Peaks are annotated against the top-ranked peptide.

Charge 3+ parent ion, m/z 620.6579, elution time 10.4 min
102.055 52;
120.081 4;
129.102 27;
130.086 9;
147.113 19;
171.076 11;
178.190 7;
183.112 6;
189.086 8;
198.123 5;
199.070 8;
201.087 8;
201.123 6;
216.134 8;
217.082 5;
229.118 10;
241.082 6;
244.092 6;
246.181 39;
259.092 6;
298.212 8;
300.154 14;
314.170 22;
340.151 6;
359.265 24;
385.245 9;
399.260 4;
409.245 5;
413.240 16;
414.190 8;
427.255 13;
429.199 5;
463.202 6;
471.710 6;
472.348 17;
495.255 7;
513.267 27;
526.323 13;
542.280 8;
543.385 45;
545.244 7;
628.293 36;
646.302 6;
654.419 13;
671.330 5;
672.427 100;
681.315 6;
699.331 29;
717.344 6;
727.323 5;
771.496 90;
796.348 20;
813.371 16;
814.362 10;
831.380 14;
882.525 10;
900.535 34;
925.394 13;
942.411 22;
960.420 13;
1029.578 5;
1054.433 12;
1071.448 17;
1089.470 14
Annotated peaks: 102.055 -> a1; 129.102 -> y1-H2O; 130.086 -> y1-NH3; 147.113 -> y1; 189.086 -> a2; 198.123 -> internal-SK-H2O; 199.070 -> b2-H2O; 201.087 -> internal-EA; 201.123 -> internal-EV-CO; 216.134 -> internal-SK; 217.082 -> b2; 229.118 -> internal-EV; 241.082 -> internal-EE-H2O; 244.092 -> internal-NE; 246.181 -> y2; 259.092 -> internal-EE; 298.212 -> internal-ALI; 300.154 -> internal-VEA; 314.170 -> internal-EAL; 359.265 -> y3; 413.240 -> internal-VEAL; 427.255 -> internal-EALI; 429.199 -> internal-EVEA; 471.710 -> b9-H2O++; 472.348 -> y4; 513.267 -> b5-H2O; 543.385 -> y5; 628.293 -> b6-H2O; 646.302 -> b6; 654.419 -> y6-H2O; 672.427 -> y6; 699.331 -> b7-H2O; 717.344 -> b7; 771.496 -> y7; 813.371 -> b8-H2O; 814.362 -> b8-NH3; 831.380 -> b8; 882.525 -> y8-H2O; 900.535 -> y8; 942.411 -> b9-H2O; 960.420 -> b9; 1029.578 -> y9; 1071.448 -> b10-H2O; 1089.470 -> b10
Hits:
- ESSKVDANEEVEALIVK - firm
Mods: none
Explained intensity: 84%
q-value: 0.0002
Order taken from the database: E1-S2, S3-D6

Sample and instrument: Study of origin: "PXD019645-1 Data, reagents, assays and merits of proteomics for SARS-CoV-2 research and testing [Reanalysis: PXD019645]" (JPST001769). enzyme=trypsin. Instrument: Orbitrap Fusion Lumos.